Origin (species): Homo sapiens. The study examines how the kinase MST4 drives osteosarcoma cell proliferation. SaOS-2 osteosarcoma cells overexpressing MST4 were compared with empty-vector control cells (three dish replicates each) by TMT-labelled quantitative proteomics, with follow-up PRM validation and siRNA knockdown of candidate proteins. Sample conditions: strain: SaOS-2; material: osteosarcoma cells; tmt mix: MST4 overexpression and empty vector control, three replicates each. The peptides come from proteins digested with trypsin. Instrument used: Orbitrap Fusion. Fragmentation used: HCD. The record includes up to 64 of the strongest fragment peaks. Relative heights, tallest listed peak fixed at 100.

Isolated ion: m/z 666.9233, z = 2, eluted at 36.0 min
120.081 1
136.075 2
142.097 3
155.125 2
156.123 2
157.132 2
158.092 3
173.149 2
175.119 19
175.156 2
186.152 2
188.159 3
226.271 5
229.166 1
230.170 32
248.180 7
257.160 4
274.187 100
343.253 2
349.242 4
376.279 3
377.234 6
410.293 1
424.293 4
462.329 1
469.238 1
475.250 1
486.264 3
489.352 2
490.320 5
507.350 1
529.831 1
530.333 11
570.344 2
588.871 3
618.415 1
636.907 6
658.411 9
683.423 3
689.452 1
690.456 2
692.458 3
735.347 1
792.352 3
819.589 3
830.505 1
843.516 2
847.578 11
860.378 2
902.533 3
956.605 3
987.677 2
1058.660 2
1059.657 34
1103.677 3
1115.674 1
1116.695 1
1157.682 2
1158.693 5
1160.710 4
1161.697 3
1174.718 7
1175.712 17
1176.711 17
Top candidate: [TMT6plex]-FLK[TMT6plex]PDVR, probable
Modifications: a TMT 6/10/11-plex tag on the N-terminus and a TMT 6/10/11-plex tag on K3
Chemical formula: C57[13C]8H107N13[15N]2O14
Calculated monoisotopic mass: 1331.8331 Da
Intensity explained: 65%
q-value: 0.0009
From protein: Focal adhesion kinase 1 (PTK2, Q05397)
Position in protein: 832-838
Protein's organism: Homo sapiens
Matched peaks: y1 = 175.119, y2 = 274.187, y4 = 486.264, y5 = 843.516, y6 = 956.605, b1 = 377.234, b2 = 490.320, b3 = 847.578, b5 = 1059.657, b5++ = 530.333, y1-NH3 = 158.092, y2-NH3 = 257.160, y4-NH3 = 469.238, a1 = 349.242, a2 = 462.329, a3 = 819.589, p-NH3++ = 658.411, internal K[TMT6plex]PD = 570.344, internal LK[TMT6plex]PD = 683.423, F immonium = 120.081, intact tag = 230.170